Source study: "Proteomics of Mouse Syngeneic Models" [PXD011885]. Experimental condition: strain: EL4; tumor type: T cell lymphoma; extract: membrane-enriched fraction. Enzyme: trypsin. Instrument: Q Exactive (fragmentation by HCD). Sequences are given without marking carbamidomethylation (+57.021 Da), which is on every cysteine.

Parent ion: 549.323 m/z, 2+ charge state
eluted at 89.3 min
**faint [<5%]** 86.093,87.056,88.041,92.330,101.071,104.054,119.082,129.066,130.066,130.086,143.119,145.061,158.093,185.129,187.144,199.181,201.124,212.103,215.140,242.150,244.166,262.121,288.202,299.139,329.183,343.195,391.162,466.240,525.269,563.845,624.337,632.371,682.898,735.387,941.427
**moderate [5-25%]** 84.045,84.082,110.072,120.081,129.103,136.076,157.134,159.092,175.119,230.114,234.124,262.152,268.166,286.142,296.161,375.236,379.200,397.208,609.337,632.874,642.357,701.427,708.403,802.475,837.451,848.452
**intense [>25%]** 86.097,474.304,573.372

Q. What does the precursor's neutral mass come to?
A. Neutral mass = 2 × (m/z − 1.00728) = 1096.631 Da.

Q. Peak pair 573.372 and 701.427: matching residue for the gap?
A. They sit 128.055 apart, and that matches glutamine (Q) (residue mass 128.059).

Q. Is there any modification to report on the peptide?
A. Yes, report cyclisation to pyroglutamate on the N-terminus.

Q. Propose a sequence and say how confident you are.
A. [Gln->pyro-Glu]-QAITQVVISR
Reliability: 99%
Runners-up: none close

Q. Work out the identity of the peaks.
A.
84.045  a1
86.097  imm. L/I
101.071  imm. Q
157.134  int AI-CO
158.093  y1-NH3
175.119  y1
185.129  int AI
187.144  int IT-CO
201.124  int IS
212.103  int TQ-H2O
215.140  int IT
230.114  int TQ
262.152  y2
268.166  a3
296.161  b3
329.183  int TQV
375.236  y3
379.200  b4-H2O
397.208  b4
474.304  y4
525.269  b5
573.372  y5
624.337  b6
701.427  y6
802.475  y7

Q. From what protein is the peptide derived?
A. Sideroflexin-1 (Sfxn1, Q99JR1), residues 224 to 233.